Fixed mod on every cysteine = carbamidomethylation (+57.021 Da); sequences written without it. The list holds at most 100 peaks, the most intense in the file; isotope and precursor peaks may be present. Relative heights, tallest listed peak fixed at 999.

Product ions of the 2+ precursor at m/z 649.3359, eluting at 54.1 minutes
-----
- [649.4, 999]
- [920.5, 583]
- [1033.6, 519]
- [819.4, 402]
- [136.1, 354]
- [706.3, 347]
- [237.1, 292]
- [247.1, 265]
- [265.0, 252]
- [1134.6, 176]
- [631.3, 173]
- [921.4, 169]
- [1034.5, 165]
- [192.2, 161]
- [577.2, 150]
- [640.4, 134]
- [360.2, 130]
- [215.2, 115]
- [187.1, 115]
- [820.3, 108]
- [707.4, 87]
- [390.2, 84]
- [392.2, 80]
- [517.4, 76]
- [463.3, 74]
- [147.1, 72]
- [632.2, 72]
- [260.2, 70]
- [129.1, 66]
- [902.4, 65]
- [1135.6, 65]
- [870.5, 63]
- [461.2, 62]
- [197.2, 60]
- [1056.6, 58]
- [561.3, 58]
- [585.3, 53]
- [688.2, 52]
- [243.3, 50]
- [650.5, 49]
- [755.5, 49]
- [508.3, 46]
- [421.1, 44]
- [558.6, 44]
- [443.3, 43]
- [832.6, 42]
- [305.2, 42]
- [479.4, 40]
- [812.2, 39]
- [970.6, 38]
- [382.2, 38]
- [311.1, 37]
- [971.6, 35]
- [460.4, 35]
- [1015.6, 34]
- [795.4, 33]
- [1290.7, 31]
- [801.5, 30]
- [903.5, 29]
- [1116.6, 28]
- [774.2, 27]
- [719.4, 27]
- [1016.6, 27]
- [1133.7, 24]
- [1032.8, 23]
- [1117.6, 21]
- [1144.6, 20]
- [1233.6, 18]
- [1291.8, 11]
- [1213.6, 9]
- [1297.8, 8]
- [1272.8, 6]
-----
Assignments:
mz,ion
129.1,y1-H2O
147.1,y1
237.1,a2
247.1,b2-H2O
265.0,b2
305.2,y3
360.2,b3-H2O
392.2,y4
461.2,b4-H2O
463.3,y5
479.4,b4
508.3,y10-H2O²⁺
517.4,y10²⁺
577.2,y6
640.4,prec-H2O²⁺
688.2,y7-H2O
706.3,y7
707.4,y7 M+1
801.5,y8-H2O
819.4,y8
820.3,y8 M+1
902.4,y9-H2O
920.5,y9
921.4,y9 M+1
1015.6,y10-H2O
1033.6,y10
1034.5,y10 M+1
1116.6,y11-H2O
1134.6,y11
1135.6,y11 M+1
Candidate sequences:
1) YTLTLENASGTK, firm
Chemical formula: C56H92N14O21; Share of listed intensity explained: 58%; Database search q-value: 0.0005; Protein's organism: Danio rerio; Measured neutral mass: 1296.657 Da

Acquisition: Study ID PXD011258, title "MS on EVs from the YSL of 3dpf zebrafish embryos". Species sampled: Danio rerio. The sample: material: extracellular vesicles. Protease: trypsin. The measurements used LTQ Orbitrap as the mass spectrometer and HCD for fragmentation. Fragment m/z values are accurate only to about 0.5.